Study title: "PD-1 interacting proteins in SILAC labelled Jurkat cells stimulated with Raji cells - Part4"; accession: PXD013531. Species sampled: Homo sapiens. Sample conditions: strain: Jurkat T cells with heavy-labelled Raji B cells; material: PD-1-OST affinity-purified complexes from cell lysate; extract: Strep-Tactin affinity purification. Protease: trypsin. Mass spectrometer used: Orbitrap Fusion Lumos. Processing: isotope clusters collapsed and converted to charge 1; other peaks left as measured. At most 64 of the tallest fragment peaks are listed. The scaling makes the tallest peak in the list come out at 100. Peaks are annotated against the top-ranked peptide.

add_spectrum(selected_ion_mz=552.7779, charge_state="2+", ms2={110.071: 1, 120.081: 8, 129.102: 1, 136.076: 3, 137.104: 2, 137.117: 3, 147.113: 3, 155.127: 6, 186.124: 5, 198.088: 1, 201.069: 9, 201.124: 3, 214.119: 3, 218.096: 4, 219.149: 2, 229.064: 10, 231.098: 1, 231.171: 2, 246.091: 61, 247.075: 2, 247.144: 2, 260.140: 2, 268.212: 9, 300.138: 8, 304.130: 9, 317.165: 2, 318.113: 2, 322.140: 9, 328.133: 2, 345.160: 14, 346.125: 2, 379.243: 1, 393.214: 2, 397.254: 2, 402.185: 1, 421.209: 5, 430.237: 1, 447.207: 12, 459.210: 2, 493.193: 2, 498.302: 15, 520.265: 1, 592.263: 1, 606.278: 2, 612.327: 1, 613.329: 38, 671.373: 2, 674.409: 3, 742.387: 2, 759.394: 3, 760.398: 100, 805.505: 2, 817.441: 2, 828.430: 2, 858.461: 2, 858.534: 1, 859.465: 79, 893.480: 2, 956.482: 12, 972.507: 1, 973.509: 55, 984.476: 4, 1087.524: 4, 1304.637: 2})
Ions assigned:
| m/z | ion |
|---|---|
| 155.127 | y1 |
| 268.212 | y2 |
| 397.254 | y3 |
| 498.302 | y4 |
| 613.329 | y5 |
| 760.398 | y6 |
| 859.465 | y7 |
| 430.237 | y7²⁺ |
| 973.509 | y8 |
| 246.091 | b2 |
| 345.160 | b3 |
| 137.117 | y1-H2O |
| 379.243 | y3-H2O |
| 742.387 | y6-H2O |
| 956.482 | y8-NH3 |
| 229.064 | b2-NH3 |
| 328.133 | b3-NH3 |
| 218.096 | a2 |
| 317.165 | a3 |
| 186.124 | internal NV-CO |
| 214.119 | internal NV |
| 219.149 | internal VF-CO |
| 231.098 | internal TE |
| 247.144 | internal VF |
| 346.125 | internal DTE |
| 459.210 | internal DTEL |
| 493.193 | internal FDTE |
| 120.081 | imm. F |
Peptide candidates: {"MNVFDTELK(+8.01)": "99%"}
Formula: C42[13C]6H77N9[15N]2O16S
Precursor error: +0.0 ppm
Measured neutral mass: 1103.541 Da
Order not shown by the fragments: none